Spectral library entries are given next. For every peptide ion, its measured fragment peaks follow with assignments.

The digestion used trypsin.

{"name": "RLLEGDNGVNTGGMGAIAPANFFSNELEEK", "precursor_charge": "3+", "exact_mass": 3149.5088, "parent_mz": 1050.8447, "ms2": [[216.0980,0.05,"internal-NT"],[241.5569,0.03],[260.1974,0.04],[283.1403,0.08,"internal-PAN"],[294.5930,0.03],[338.2045,0.04],[383.2743,0.04,"b(3)+"],[387.1875,0.05,"y(3)-H2O+"],[403.2136,0.04],[405.2003,0.06,"y(3)+"],[430.2103,0.06,"internal-PANF"],[457.1848,0.05],[518.2827,0.07,"y(4)+"],[544.2442,0.05],[659.4103,0.20],[684.3679,0.19,"b(6)+"],[761.3741,0.07,"y(6)+"],[772.4965,0.05],[782.3672,0.20],[848.3948,0.21,"y(7)+"],[855.4286,0.07,"b(8)+"],[859.5277,0.35],[926.5092,0.08,"a(9)+"],[954.5015,0.33,"b(9)+"],[978.4500,0.06,"y(8)-NH3+"],[995.4765,0.19,"y(8)+"],[1068.5431,0.21,"b(10)+"],[1072.6337,0.06],[1142.5433,0.06,"y(9)+"],[1169.5908,0.07,"b(11)+"],[1201.6665,0.17],[1202.6948,0.07],[1223.5892,0.08],[1256.5894,0.16,"y(10)+"],[1257.5764,0.08,"y(10)+ isotope"],[1283.6292,0.21,"b(13)+"],[1300.7542,0.07],[1301.7509,0.08],[1328.6249,0.06],[1424.6664,1.00,"y(12)+"],[1477.7402,0.06,"y(13)-H2O+"],[1495.7185,0.49,"y(13)+"],[1542.7181,0.23,"b(16)+"],[1543.7537,0.07],[1608.8088,0.08,"y(14)+"],[1627.7958,0.07],[1629.8097,0.06],[1655.7867,0.07,"b(17)+"],[1656.8337,0.15],[1707.8260,0.05],[1726.8628,0.27,"b(18)+"],[2903.8396,0.06]]}
How sure: confident, 99%

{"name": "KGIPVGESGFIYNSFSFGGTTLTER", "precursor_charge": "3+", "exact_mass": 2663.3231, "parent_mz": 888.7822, "ms2": [[197.1267,0.04,"internal-PV"],[207.1121,0.07],[278.1120,0.11,"internal-YN"],[285.1555,0.06],[299.2063,0.09,"b(3)+"],[301.9767,0.05],[305.4347,0.05],[321.4601,0.06],[347.1333,0.09,"internal-YNS-H2O"],[365.1452,0.07,"internal-YNS"],[373.4387,0.06],[405.2096,0.27,"y(3)+"],[495.3320,0.12,"b(5)+"],[518.2922,0.08,"y(4)+"],[550.4969,0.07],[619.3420,0.08,"y(5)+"],[777.4083,0.47,"y(7)+"],[834.4316,1.00,"y(8)+"],[946.2460,0.07],[969.4690,0.08],[972.5132,0.44,"b(10)+"],[981.4942,0.43,"y(9)+"],[1050.5159,0.07,"y(10)-H2O+"],[1068.5341,0.74,"y(10)+"],[1085.6079,0.50,"b(11)+"],[1215.5989,0.20,"y(11)+"],[1248.6556,0.27,"b(12)+"],[1302.6316,0.08,"y(12)+"],[1363.7468,0.10],[1384.7284,0.08],[1450.7461,0.08],[1811.6195,0.08],[2425.4932,0.09]]}
How sure: confident, 99%

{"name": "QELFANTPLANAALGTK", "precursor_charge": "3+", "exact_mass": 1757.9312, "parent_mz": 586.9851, "ms2": [[129.0656,0.03],[129.1019,0.14,"y(1)-H2O+"],[130.0863,0.11,"y(1)-NH3+"],[133.0430,0.14],[136.0756,0.07],[147.1130,0.17,"y(1)+"],[170.0925,0.04],[171.0765,0.04],[171.1142,0.03,"internal-LG"],[173.0553,0.03],[173.1288,0.04],[175.1189,0.07],[181.0972,0.07],[183.1491,0.63,"internal-PL-CO"],[185.1292,0.04,"internal-LA"],[186.0875,0.23,"internal-AN"],[187.1438,0.03],[195.0762,0.12],[198.0870,0.05,"internal-NT-H2O"],[211.1444,0.21,"internal-PL"],[212.1030,0.13],[213.0874,0.04],[216.0988,0.10,"internal-NT"],[219.1124,0.03,"internal-FA"],[226.1185,0.03],[230.1131,0.11,"a(2)+"],[232.1115,0.18],[233.1650,0.14,"internal-LF-CO"],[240.0980,0.15,"b(2)-H2O+"],[241.0817,0.16,"b(2)-NH3+"],[242.1504,0.04,"internal-ALG"],[244.1294,0.05],[248.1602,0.07,"y(2)+"],[257.1245,0.11,"internal-ANA"],[258.1087,0.23,"b(2)+"],[260.1066,0.07],[261.1590,0.06,"internal-LF"],[265.0659,0.03],[269.1238,0.06],[272.1245,0.12],[282.1816,0.14,"internal-PLA"],[287.1714,0.04,"y(3)-H2O+"],[305.1818,0.40,"y(3)+"],[326.1706,0.04],[328.1619,0.06,"internal-ANAA"],[332.1968,0.04,"internal-LFA"],[335.1400,0.03],[341.1439,0.06],[343.1981,0.03,"a(3)+"],[353.1818,0.14,"b(3)-H2O+"],[354.1651,0.20,"b(3)-NH3+"],[355.2307,0.03],[370.2087,0.04,"internal-LANA"],[371.1916,0.27,"b(3)+"],[396.2232,0.11,"internal-PLAN"],[418.2664,0.38,"y(4)+"],[432.1536,0.11],[434.2041,0.04,"internal-FANT"],[440.2177,0.04],[441.2442,0.04],[446.2421,0.03,"internal-LFAN"],[450.2405,0.04],[467.2614,0.05,"internal-PLANA"],[489.3036,0.27,"y(5)+"],[500.2513,0.15,"b(4)-H2O+"],[501.2383,0.17,"b(4)-NH3+"],[518.2626,0.13,"b(4)+"],[529.3459,0.48],[538.2990,0.06,"internal-PLANAA"],[560.3394,0.27,"y(6)+"],[570.3154,0.03],[571.2859,0.12,"b(5)-H2O+"],[572.2776,0.05,"b(5)-NH3+"],[589.2991,0.16,"b(5)+"],[590.3129,0.03,"b(5)+ isotope"],[642.4299,0.50],[657.3531,0.10,"y(7)-NH3+"],[674.3818,0.56,"y(7)+"],[685.3329,0.19,"b(6)-H2O+"],[686.3280,0.11,"b(6)-H2O+ isotope"],[703.3428,0.12,"b(6)+"],[725.3657,0.04],[727.4094,0.05,"y(8)-H2O+"],[741.5024,0.27],[745.4207,1.00,"y(8)+"],[756.3853,0.03],[768.3640,0.06],[775.8079,0.03],[786.3816,0.16,"b(7)-H2O+"],[787.3668,0.19,"b(7)-NH3+"],[804.3901,0.06,"b(7)+"],[858.5047,0.49,"y(9)+"],[868.4869,0.04],[901.5302,0.45],[937.5267,0.04],[955.5571,0.60,"y(10)+"],[1052.0015,0.04],[1306.3428,0.04],[1371.2374,0.03],[1704.5880,0.05]]}
How sure: confident, 99%

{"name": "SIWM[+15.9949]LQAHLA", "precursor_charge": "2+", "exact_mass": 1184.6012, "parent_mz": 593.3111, "ms2": [[84.0452,0.15,"imm(Q-NH3)"],[86.0975,0.51,"imm(L/I)"],[87.0596,0.13],[91.0560,0.07],[110.0702,0.61,"imm(H)"],[110.0823,0.08],[120.0793,0.10],[128.1065,0.11],[130.0634,0.14],[132.0836,0.16],[136.0776,0.14],[159.0916,0.81,"imm(W)"],[169.1400,0.10],[170.0568,0.28],[173.1282,1.00,"a(2)+"],[175.1199,0.09],[181.0996,0.09],[181.1167,0.09],[187.0749,0.09],[192.0755,0.09],[195.0961,0.09],[201.1234,0.18,"b(2)+"],[206.1287,0.09],[209.1015,0.25],[209.1096,0.08],[221.1121,0.12],[222.1006,0.07],[223.1559,0.20],[225.1060,0.15],[227.1143,0.07],[237.1371,0.09],[242.1565,0.13],[251.1516,0.33],[253.0964,0.42],[267.1143,0.09],[269.1300,0.09],[270.1314,0.20],[292.1479,0.13],[296.1490,0.06],[304.1762,0.09],[313.1931,0.07,"internal-LQA"],[315.1516,0.08],[317.0982,0.07],[319.1115,0.09],[319.1536,0.06],[320.1307,0.14],[322.1883,0.22,"y(3)-H2O+"],[325.1865,0.13],[331.1173,0.06],[334.1203,0.15],[338.1934,0.08],[340.2041,0.42,"y(3)+"],[350.1988,0.07],[366.1876,0.07],[371.2281,0.08],[383.2048,0.14],[387.2101,0.16,"b(3)+"],[389.1852,0.13,"internal-M[+15.9949]LQ"],[405.2307,0.08],[411.2456,0.12,"y(4)+"],[422.2454,0.11],[422.2759,0.07],[447.2153,0.09,"internal-IWM[+15.9949]"],[450.2286,0.07],[450.2505,0.23,"internal-LQAH"],[454.2720,0.08],[460.2217,0.07,"internal-M[+15.9949]LQA"],[460.2657,0.08],[466.2536,0.06],[470.2472,0.06,"b(4)-CH4SO+"],[478.2427,0.19],[479.2366,0.05],[488.2249,0.06],[494.2440,0.11],[505.3100,0.14],[522.2739,0.09,"y(5)-NH3+"],[533.2903,0.12],[539.3047,0.05,"y(5)+"],[563.3333,0.14],[565.2817,0.16],[569.2929,0.15],[582.3180,0.08],[591.3265,0.07],[597.2838,0.20],[618.3371,0.05],[629.3265,0.07,"b(5)-H2O+"],[646.3748,0.09],[652.3752,0.19,"y(6)+"],[673.3206,0.15],[674.3729,0.12],[691.3768,0.10],[717.4103,0.05],[719.3538,0.11],[735.4245,0.11,"y(7)-CH4SO+"],[783.3542,0.06],[799.4193,0.10,"y(7)+"],[804.4438,0.06],[832.4567,0.14],[921.5295,0.06],[985.4958,0.09,"y(8)+"]]}
How sure: confident, 99%